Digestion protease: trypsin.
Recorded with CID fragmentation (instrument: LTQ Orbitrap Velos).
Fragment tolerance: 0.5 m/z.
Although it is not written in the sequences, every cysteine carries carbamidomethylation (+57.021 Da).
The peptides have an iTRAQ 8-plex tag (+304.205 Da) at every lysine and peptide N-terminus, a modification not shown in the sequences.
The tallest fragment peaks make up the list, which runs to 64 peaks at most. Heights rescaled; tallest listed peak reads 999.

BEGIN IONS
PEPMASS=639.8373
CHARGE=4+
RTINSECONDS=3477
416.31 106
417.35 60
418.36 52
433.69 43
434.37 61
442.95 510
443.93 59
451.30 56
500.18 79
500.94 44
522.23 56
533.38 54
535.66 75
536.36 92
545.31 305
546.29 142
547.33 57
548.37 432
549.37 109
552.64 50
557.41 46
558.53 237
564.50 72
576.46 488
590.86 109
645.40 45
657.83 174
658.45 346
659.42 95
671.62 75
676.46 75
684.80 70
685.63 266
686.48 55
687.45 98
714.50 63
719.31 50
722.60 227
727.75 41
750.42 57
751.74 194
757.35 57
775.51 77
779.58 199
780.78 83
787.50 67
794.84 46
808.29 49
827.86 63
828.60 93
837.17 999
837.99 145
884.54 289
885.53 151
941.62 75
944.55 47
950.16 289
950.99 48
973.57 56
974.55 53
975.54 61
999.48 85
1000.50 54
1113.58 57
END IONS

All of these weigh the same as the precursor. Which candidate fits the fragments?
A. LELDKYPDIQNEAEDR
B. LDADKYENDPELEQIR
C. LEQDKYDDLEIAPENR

B, peptide LDADKYENDPELEQIR. Matched b and y ions stand at 6 for A, 19 for B and 6 for C.

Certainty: near certain
Marked peaks: {"y(3)": 416.31, "y(7)++": 442.95, "b(2)": 533.38, "y(4)": 545.31, "y(4) isotope": 546.29, "y(9)-H2O++": 548.37, "y(9)++": 557.41, "a(3) or b(5)++": 576.46, "b(6)++": 657.83, "y(5)": 658.45, "y(5) isotope": 659.42, "b(7)++": 722.60, "b(8)++": 779.58, "y(6)": 787.50, "b(9)++": 837.17, "y(7)": 884.54, "b(11)++": 950.16, "y(8)": 999.48, "y(8) isotope": 1000.50, "y(9)": 1113.58}